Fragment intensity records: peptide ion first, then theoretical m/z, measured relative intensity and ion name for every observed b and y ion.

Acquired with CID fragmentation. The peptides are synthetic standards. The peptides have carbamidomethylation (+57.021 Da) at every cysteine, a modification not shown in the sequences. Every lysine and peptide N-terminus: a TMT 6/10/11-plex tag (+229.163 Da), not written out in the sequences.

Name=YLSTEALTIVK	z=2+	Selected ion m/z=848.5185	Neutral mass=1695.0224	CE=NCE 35
# Ion m/z;height;annotation
376.276;0.770;y1
393.234;0.620;b1
475.344;0.900;y2
506.318;0.500;b2
588.428;0.430;y3
593.350;0.370;b3
689.476;1.000;y4
694.397;0.250;b4
802.560;0.560;y5
823.440;0.940;b5
873.597;0.720;y6
894.477;1.000;b6
1002.640;0.290;y7
1007.561;0.920;b7
1103.687;0.370;y8
1108.609;0.520;b8
1190.719;0.710;y9
1221.693;0.140;b9
1303.803;0.470;y10
1320.761;0.430;b10
$$$$

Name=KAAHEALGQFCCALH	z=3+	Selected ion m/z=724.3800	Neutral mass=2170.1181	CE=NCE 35
# Ion m/z;height;annotation
269.161;0.020;y2
329.736;0.010;b2²⁺
340.198;0.010;y3
365.255;0.040;b3²⁺
433.784;0.050;b4²⁺
498.306;0.180;b5²⁺
500.229;0.030;y4
533.824;0.270;b6²⁺
587.428;0.050;b1
588.768;0.020;y10²⁺
590.366;0.180;b7²⁺
618.877;0.100;b8²⁺
653.289;0.020;y11²⁺
658.465;0.070;b2
660.259;0.060;y5
682.906;0.200;b9²⁺
729.502;0.020;b3
756.440;0.170;b10²⁺
757.337;0.020;y13²⁺
807.328;0.040;y6
836.456;0.090;b11²⁺
866.561;0.030;b4
916.471;0.090;b12²⁺
935.386;0.020;y7
951.990;0.380;b13²⁺
992.408;0.120;y8
995.604;0.060;b5
1008.532;1.000;b14²⁺
1066.641;0.020;b6
1105.492;0.040;y9
1176.529;0.050;y10
1179.725;0.030;b7
1305.571;0.010;y11
$$$$

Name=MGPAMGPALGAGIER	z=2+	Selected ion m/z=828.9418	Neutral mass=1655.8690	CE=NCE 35
# Ion m/z;height;annotation
304.162;0.046;y2
358.208;0.034;y7²⁺
361.211;0.310;b1
393.727;0.023;y8²⁺
417.246;0.057;y3
418.232;0.356;b2
442.253;0.034;y9²⁺
470.764;0.011;y10²⁺
474.267;0.115;y4
515.285;0.046;b3
536.284;0.023;y11²⁺
545.304;0.103;y5
586.322;0.598;b4
602.326;0.218;y6
648.840;0.126;y14²⁺
715.410;0.264;y7
717.363;0.655;b5
774.384;0.552;b6
786.447;0.230;y8
871.437;0.080;b7
883.500;0.621;y9
940.521;0.965;y10
942.474;0.494;b8
1055.558;0.494;b9
1071.562;0.448;y11
1112.579;0.172;b10
1142.599;0.115;y12
1183.616;0.195;b11
1239.651;0.529;y13
1240.638;0.379;b12
1296.673;1.000;y14
1353.722;0.103;b13
1482.765;0.345;b14
$$$$

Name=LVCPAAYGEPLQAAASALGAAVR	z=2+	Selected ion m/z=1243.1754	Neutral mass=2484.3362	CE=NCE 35
# Ion m/z;height;annotation
416.262;0.010;y4
442.323;0.220;b2
473.283;0.050;y5
586.367;0.040;y6
602.353;0.390;b3
657.404;0.040;y7
699.406;0.030;b4
744.436;0.080;y8
770.443;0.250;b5
815.473;0.100;y9
841.480;0.390;b6
886.510;0.130;y10
942.502;0.040;y20²⁺
957.548;0.170;y11
1004.544;0.340;b7
1022.518;0.040;y21²⁺
1061.565;0.110;b8
1085.606;0.100;y12
1190.608;0.660;b9
1198.690;0.050;y13
1295.743;1.000;y14
1400.745;0.060;b11
1424.786;0.120;y15
1481.807;0.630;y16
1528.803;0.080;b12
1599.840;0.070;b13
1644.870;0.470;y17
1670.877;0.060;b14
1715.907;0.250;y18
1741.914;0.070;b15
1786.945;0.060;y19
1828.947;0.030;b16
1883.997;0.730;y20
1899.984;0.030;b17
$$$$

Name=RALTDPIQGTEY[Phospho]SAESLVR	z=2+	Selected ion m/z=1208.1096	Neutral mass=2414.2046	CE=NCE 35
# Ion m/z;height;annotation
386.271;0.010;b1
457.308;0.010;b2
474.303;0.040;y4
570.393;0.010;b3
671.440;0.020;b4
674.383;0.010;y6
761.415;0.010;y7
786.467;1.000;b5
815.380;0.030;y14²⁺
871.422;0.010;b13²⁺
906.940;0.020;b14²⁺
971.461;0.010;b15²⁺
979.959;0.010;y17²⁺
996.604;0.030;b7
1004.445;0.040;y8
1014.977;0.010;b16²⁺
1071.520;0.020;b17²⁺
1121.054;0.020;b18²⁺
1124.662;0.040;b8
1133.487;0.020;y9
1181.684;0.050;b9
1234.535;0.050;y10
1291.557;0.030;y11
1411.774;0.030;b11
1532.699;0.120;y13
1629.752;0.650;y14
1744.779;0.010;y15
1845.827;0.010;y16
1941.916;0.020;b15
$$$$